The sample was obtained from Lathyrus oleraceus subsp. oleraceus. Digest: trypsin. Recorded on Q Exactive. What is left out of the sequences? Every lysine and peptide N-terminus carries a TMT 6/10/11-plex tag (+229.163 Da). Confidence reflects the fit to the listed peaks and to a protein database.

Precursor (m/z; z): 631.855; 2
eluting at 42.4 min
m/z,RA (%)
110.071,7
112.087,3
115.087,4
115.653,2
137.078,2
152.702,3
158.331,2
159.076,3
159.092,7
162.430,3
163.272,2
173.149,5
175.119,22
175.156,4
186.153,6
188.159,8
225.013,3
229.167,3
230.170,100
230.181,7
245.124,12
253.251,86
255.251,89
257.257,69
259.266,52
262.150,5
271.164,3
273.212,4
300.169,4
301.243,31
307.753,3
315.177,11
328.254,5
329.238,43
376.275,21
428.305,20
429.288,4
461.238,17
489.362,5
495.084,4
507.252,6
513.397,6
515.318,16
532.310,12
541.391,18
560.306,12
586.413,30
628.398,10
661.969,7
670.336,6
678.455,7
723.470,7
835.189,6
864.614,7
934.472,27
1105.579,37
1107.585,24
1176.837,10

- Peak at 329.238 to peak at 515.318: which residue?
  That is a gap of 186.080, so it matches tryptophan (W) (residue mass 186.079).

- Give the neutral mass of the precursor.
  Computed: 1261.695 Da. Method: (m/z − 1.00728) × 2.

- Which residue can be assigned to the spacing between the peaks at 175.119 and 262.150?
  The gap equals 87.031 and corresponds to serine (S), which has a residue mass of 87.032.

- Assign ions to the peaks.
  230.170 cleaved tag | 329.238 b1 | 301.243 a1 | 934.472 y8 | 175.119 y1 | 515.318 b2 | 245.124 y2-NH3 | 628.398 b3 | 159.092 imm W | 507.252 y5 | 262.150 y2 | 112.087 imm R-NH3

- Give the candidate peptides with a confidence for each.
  {"VWLQSGTSR": "98%"}